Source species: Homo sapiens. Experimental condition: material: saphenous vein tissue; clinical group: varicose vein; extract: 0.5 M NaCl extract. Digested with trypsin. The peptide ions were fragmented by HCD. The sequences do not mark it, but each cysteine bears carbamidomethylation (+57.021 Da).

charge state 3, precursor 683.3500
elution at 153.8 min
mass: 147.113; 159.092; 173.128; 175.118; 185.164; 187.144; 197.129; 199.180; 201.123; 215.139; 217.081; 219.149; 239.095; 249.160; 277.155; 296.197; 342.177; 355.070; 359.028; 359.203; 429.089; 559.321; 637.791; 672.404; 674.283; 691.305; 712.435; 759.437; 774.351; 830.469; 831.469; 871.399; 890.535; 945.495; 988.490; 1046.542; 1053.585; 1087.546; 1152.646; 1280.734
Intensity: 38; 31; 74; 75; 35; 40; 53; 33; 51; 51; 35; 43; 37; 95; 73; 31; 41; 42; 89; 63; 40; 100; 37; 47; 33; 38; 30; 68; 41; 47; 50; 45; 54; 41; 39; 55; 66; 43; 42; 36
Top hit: (+43.01)-QKEFDPTITDASLSLPSR (very high)
Explained intensity: 35%; Source protein: Caldesmon (CALD1, Q05682); Protein positions: 118-135; Protein's organism: Homo sapiens; Residues whose order the peaks leave open: Q1-D5, P6-I8, S14-L15, P16-S17
Fragment matches: y(1) (175.118); y(3)-17 (342.177); y(3) (359.203); y(5) (559.321); y(6) (672.404); b(5)-17 (674.283); b(5) (691.305); y(7) (759.437); y(8) (830.469); y(8) 13C (831.469); b(7)-18 (871.399); y(9) (945.495); y(10) (1046.542)